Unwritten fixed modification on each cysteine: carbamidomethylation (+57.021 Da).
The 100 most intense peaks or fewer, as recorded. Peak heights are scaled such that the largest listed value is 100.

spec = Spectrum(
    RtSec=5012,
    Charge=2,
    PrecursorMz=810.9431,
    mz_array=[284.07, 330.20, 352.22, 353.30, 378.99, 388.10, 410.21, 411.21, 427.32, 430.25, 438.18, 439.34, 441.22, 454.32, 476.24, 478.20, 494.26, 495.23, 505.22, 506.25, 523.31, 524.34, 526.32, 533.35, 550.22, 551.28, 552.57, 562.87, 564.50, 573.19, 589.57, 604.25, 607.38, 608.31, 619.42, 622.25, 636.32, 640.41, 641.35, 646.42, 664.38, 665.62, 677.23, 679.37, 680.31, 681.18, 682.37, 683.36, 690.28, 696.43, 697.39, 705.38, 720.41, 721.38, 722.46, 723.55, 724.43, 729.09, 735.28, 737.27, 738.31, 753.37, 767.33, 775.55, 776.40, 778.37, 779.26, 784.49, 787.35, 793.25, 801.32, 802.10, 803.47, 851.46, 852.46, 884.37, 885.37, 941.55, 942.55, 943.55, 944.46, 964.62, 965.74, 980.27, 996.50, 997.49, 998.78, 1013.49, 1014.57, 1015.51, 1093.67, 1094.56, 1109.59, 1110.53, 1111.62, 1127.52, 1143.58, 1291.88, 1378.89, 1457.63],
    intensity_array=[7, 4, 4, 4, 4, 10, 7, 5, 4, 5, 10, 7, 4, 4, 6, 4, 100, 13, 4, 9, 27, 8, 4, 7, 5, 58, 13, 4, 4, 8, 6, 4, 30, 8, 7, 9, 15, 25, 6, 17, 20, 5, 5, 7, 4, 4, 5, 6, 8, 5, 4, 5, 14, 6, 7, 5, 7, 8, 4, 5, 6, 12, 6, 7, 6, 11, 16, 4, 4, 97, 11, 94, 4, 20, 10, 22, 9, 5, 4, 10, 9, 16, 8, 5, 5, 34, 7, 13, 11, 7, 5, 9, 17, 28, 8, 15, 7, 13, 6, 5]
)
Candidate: QNSPTELMIIPIHK, probability 99%
PTMs: none | Mass error: +0.7 ppm | Matched intensity: 43% | Backbone bonds with an ion: 8 of 13 | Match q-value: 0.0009 | Organism: Thermaerobacillus caldiproteolyticus | Residues whose order the peaks leave open: Q1-S3, P4-T5, P11-I12, H13-K14
Annotation:
y2	284.07
y4	494.26
y5	607.38
y6	720.41
y7	851.46
y8	964.62
y9	1093.67
y11^2+	646.42
b3	330.20
b10	1127.52
y4-H2O	476.24
b4-NH3	410.21
b7-NH3	753.37
b8-NH3	884.37
b9-H2O	996.50
b9-NH3	997.49
b10-H2O	1109.59
b10-NH3	1110.53
b13-NH3	1457.63
precursor-H2O^2+	802.10
y4 iso1	495.23
y5 iso1	608.31
y6 iso1	721.38
y7 iso1	852.46
b8-NH3 iso1	885.37
y8 iso1	965.74
b10-NH3 iso1	1111.62

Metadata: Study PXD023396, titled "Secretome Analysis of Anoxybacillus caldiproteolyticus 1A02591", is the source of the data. The sample was prepared from Thermaerobacillus caldiproteolyticus. Sample conditions: strain: 1A02591; material: culture supernatant (secretome); medium: casein medium (0.3% casein, 0.2% yeast extract, artificial seawater, pH 7.5); time: 12 h growth at 55°C; extract: TCA/acetone precipitated proteins, trypsin digest; genome: JAEILW000000000. Digest: trypsin. Measured on LTQ Orbitrap Elite (CID). MS2 resolution: low (0.5 m/z tolerance).